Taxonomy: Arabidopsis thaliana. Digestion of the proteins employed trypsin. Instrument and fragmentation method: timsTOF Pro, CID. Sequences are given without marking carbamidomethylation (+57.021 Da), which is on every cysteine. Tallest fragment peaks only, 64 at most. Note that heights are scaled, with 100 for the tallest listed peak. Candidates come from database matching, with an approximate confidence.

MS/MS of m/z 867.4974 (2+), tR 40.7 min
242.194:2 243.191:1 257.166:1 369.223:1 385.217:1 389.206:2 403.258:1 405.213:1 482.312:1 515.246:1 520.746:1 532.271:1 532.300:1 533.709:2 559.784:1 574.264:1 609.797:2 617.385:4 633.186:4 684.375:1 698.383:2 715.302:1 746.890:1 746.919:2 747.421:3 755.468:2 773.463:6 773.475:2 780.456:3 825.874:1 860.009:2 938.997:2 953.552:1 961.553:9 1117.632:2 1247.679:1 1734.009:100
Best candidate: LKVFEGVPTPYDKIK
Est. probability: 60%
Also possible: other (prob. 40%)
Precursor neutral mass: 1732.980 Da
What each peak is:
242.194 2 unknown
243.191 1 unknown
257.166 1 unknown
369.223 1 unknown
385.217 1 unknown
389.206 2 unknown
403.258 1 unknown
405.213 1 unknown
482.312 1 unknown
515.246 1 unknown
520.746 1 unknown
532.271 1 unknown
532.300 1 unknown
533.709 2 unknown
559.784 1 unknown
574.264 1 unknown
609.797 2 unknown
617.385 4 unknown
633.186 4 unknown
684.375 1 unknown
698.383 2 unknown
715.302 1 unknown
746.890 1 unknown
746.919 2 y13²⁺
747.421 3 y13²⁺ isotope
755.468 2 unknown
773.463 6 b7
773.475 2 unknown
780.456 3 unknown
825.874 1 unknown
860.009 2 unknown
938.997 2 unknown
953.552 1 b9-H2O
961.553 9 y8
1117.632 2 y10
1247.679 1 unknown
1734.009 100 unknown